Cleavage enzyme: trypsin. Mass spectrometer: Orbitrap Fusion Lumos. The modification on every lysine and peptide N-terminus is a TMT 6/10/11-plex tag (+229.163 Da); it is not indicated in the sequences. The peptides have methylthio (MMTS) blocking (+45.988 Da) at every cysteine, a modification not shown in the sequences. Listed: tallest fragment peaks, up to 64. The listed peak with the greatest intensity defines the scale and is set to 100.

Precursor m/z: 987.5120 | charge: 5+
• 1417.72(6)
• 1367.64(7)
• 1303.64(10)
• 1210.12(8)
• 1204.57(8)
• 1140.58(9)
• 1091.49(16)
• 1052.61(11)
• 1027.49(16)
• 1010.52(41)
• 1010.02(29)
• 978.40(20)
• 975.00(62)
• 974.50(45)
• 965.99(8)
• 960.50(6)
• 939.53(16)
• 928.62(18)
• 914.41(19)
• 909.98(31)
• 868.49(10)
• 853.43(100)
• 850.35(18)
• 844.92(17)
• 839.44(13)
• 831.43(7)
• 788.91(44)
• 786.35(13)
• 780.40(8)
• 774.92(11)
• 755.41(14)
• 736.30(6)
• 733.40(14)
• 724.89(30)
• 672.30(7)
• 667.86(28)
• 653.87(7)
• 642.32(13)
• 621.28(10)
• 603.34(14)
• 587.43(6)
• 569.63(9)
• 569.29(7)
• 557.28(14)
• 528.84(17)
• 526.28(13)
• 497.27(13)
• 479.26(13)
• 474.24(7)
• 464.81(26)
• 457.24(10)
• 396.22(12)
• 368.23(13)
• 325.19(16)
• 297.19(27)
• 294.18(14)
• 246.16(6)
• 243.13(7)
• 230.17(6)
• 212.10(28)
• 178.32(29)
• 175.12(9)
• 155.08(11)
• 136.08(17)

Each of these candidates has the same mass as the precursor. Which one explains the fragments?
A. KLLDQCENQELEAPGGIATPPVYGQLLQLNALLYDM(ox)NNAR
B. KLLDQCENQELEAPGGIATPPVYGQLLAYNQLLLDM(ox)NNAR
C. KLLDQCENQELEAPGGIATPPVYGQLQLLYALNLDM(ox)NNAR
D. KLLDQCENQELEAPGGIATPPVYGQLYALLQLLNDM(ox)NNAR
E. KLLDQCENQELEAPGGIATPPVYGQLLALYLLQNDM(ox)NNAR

Option: E; peptide: KLLDQCENQELEAPGGIATPPVYGQLLALYLLQNDM(ox)NNAR. Matched b and y ions per candidate: 18 for A, 18 for B, 18 for C, 20 for D and 23 for E.

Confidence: 0.99
Annotated peaks: 175.12 -> y1 | 246.16 -> y2 | 474.24 -> y4 | 621.28 -> y5 | 736.30 -> y6 | 850.35 -> y7 | 978.40 -> y8 | 1091.49 -> y9 | 1204.57 -> y10 | 1367.64 -> y11 | 1210.12 -> y21++ | 587.43 -> b1 | 928.62 -> b4 | 464.81 -> b4++ | 528.84 -> b5++ | 603.34 -> b6++ | 667.86 -> b7++ | 724.89 -> b8++ | 788.91 -> b9++ | 853.43 -> b10++ | 909.98 -> b11++ | 974.50 -> b12++ | 1010.02 -> b13++ | 557.28 -> y5-CH4SO | 672.30 -> y6-CH4SO | 786.35 -> y7-CH4SO | 914.41 -> y8-CH4SO | 1027.49 -> y9-CH4SO | 1140.58 -> y10-CH4SO | 1303.64 -> y11-CH4SO | 780.40 -> b9-NH3++ | 844.92 -> b10-NH3++ | 965.99 -> b12-NH3++ | 155.08 -> internal PG | 212.10 -> internal PGG | 243.13 -> internal EL | 294.18 -> internal PPV | 325.19 -> internal PGGI | 396.22 -> internal PGGIA | 457.24 -> internal PPVY | 497.27 -> internal PGGIAT | 642.32 -> internal PPVYGQ | 136.08 -> immonium Y | 230.17 -> whole tag | 975.00 -> b12++ 13C | 1010.52 -> b13++ 13C